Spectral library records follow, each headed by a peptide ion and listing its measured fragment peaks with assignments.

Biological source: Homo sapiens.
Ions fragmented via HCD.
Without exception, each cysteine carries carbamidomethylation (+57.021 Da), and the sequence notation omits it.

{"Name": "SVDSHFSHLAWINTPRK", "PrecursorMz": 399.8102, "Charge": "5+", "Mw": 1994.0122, "mz_array": [159.113,110.072,159.092,615.358,244.165,728.443,453.237,493.284,448.202,272.173,541.249,114.092,120.081,258.124,342.148,129.102,501.313,187.108,452.986,147.113,130.065,356.146,448.264,412.688,448.731,136.076,457.763,895.411,598.330,487.259,130.086,365.182,424.229,561.344,711.283,527.247,449.252,448.484,304.680,636.344,132.081,225.098,254.161,618.340,284.635,141.102,914.520,340.125,523.263,711.413,102.055,497.740,424.480,402.719,505.254,187.087,295.675,549.824,351.834,230.129,896.403,574.226,509.227,364.725], "intensity_array": [100,42,40,36,22,19,17,17,17,16,15,14,14,13,13,13,13,12,12,12,11,11,11,10,10,9,9,9,9,9,9,9,9,9,8,8,8,7,7,7,7,7,6,6,6,6,6,6,6,6,5,5,5,5,5,5,5,5,5,5,5,5,5,5], "assignment": ["a2","imm. H","imm. W","y5","","y6","","y8^2+","","","","","imm. F","internal AW","","y1-H2O","y4","b2","","y1","","","","","","","y7^2+","","y5-NH3","","y1-NH3","","","","","","y7-NH3^2+","","","","","internal SH","internal PR","","","","y7","internal DSH","","y6-NH3","","","","","","","","y9^2+","","internal AW-CO","","","internal HFSH","y6^2+"]}
Assignment confidence: confident